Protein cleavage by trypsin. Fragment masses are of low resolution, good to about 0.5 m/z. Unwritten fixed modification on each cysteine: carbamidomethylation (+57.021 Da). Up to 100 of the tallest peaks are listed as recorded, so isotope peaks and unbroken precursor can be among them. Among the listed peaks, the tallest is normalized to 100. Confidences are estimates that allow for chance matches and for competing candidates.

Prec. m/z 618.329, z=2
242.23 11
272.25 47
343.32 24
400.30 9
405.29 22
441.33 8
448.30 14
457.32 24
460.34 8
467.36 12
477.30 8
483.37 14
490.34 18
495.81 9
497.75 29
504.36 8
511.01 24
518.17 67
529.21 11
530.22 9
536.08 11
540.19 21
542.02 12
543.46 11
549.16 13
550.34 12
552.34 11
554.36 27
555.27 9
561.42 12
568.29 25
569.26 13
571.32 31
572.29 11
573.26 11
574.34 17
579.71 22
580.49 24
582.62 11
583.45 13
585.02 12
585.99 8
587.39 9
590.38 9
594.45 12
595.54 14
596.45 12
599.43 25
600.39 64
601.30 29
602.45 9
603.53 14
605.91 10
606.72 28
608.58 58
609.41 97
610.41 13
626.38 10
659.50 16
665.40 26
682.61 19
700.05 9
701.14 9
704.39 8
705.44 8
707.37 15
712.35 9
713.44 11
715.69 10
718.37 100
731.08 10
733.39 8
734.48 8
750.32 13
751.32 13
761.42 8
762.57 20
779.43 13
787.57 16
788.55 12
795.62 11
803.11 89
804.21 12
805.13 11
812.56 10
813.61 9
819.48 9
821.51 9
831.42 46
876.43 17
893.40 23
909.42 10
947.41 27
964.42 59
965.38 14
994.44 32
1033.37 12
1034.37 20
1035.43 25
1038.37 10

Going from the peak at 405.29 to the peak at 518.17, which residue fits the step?
Measured gap 112.88 versus residue mass 113.08: a match to leucine or isoleucine (L/I).

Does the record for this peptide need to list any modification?
Nope.

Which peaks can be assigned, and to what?
272.25 (y2); 343.32 (y3); 400.30 (y4); 457.32 (y5); 571.32 (y6); 718.37 (y7); 831.42 (y8); 994.44 (y9); 242.23 (b3); 405.29 (b4); 518.17 (b5); 665.40 (b6); 779.43 (b7); 893.40 (b9); 964.42 (b10); 761.42 (b7-H2O); 876.43 (b9-NH3); 490.34 (a5); 609.41 (prec-H2O^2+); 572.29 (y6 iso1); 965.38 (b10 iso1)

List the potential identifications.
GAIYIFNGGAPR
Est. probability: 0.99
Close rivals: none found